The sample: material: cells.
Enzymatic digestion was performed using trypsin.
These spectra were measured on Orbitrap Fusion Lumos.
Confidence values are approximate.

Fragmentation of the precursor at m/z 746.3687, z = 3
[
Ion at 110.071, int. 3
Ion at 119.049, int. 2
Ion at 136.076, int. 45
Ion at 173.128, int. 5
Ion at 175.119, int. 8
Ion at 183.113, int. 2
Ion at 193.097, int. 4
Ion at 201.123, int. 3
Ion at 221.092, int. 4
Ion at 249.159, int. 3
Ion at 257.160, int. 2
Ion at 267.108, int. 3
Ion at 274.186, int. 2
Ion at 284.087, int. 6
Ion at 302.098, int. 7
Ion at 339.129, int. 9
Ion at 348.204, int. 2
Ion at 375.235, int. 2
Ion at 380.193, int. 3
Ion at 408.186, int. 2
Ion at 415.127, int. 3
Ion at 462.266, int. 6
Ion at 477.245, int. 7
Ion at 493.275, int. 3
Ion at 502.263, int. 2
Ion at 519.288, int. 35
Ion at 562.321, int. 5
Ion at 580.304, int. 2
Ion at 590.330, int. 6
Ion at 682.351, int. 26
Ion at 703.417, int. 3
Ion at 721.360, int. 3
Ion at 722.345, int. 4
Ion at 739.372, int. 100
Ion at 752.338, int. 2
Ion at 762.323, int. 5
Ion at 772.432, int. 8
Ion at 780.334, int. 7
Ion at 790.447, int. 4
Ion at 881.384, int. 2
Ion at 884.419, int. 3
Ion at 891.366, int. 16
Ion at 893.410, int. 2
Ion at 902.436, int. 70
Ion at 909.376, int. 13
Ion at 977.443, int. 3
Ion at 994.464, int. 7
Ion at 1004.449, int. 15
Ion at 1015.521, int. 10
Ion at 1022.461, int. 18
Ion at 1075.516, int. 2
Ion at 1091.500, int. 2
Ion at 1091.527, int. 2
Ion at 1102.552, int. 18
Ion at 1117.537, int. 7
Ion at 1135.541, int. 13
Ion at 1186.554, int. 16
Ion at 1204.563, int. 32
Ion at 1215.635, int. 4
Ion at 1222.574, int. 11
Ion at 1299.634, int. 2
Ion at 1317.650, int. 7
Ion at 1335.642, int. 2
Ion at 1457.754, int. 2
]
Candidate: EGDMPIHELLSLYGYGSTVR
Conf.: 99%
PTMs: none
Elemental formula: C99H153N25O32S
Monoisotopic mass: 2236.0834 Da
Explained intensity: 90%
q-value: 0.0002
Precursor neutral mass: 2236.084 Da
Peaks accounted for: 110.071 -> H immonium, 136.076 -> Y immonium, 173.128 -> int. LS-CO, 175.119 -> y1, 183.113 -> int. LS-H2O, 193.097 -> int. YG-CO, 201.123 -> int. LS, 221.092 -> int. YG, 257.160 -> y2-NH3, 267.108 -> int. HE, 274.186 -> y2, 284.087 -> b3-H2O, 302.098 -> b3, 348.204 -> int. PIH, 375.235 -> y3, 380.193 -> int. IHE, 415.127 -> b4-H2O, 462.266 -> y4, 477.245 -> int. PIHE, 493.275 -> int. IHEL, 502.263 -> y5-NH3, 519.288 -> y5, 590.330 -> int. PIHEL, 682.351 -> y6, 703.417 -> int. PIHELL, 721.360 -> y7-H2O, 722.345 -> y7-NH3, 739.372 -> y7, 752.338 -> a7, 762.323 -> b7-H2O, 780.334 -> b7, 881.384 -> a8, 884.419 -> y8-H2O, 891.366 -> b8-H2O, 902.436 -> y8, 909.376 -> b8, 994.464 -> a9, 1004.449 -> b9-H2O, 1015.521 -> y9, 1022.461 -> b9, 1102.552 -> y10, 1117.537 -> b10-H2O, 1135.541 -> b10, 1204.563 -> b11-H2O, 1215.635 -> y11, 1222.574 -> b11, 1317.650 -> b12-H2O, 1457.754 -> y13